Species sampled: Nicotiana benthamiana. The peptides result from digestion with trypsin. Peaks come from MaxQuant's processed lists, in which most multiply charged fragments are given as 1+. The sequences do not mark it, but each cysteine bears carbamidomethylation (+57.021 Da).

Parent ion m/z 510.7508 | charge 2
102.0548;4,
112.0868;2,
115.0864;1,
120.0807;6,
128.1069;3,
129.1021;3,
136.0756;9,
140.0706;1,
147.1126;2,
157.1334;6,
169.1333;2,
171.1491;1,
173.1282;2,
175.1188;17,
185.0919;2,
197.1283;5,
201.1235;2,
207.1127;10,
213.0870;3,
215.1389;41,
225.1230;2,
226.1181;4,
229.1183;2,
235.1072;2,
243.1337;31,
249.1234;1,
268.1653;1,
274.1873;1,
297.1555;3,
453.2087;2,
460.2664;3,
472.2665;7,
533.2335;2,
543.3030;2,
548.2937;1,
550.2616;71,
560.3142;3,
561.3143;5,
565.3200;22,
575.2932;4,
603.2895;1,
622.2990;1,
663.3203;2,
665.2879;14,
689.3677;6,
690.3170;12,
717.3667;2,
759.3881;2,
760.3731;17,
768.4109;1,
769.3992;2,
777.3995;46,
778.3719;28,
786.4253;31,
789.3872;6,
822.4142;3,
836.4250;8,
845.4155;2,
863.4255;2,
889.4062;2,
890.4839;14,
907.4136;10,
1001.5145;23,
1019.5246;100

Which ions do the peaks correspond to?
{"y1": 175.1188, "y3": 453.2087, "y4": 550.2616, "y5": 665.2879, "y6": 778.3719, "y7": 907.4136, "b2": 243.1337, "y4-NH3": 533.2335, "y7-H2O": 889.4062, "b2-H2O": 225.1230, "a2": 215.1389, "imm E": 102.0548, "imm R-NH3": 112.0868, "imm Y": 136.0756}

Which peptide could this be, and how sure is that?
LEIDPYDR
Conf.: 0.90

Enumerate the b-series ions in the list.
b2.

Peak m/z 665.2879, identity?
mz=665.2879; ion=y5; description=the last 5 residues (DPYDR), charge 1+

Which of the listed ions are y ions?
y1, y3, y4, y5, y6 and y7.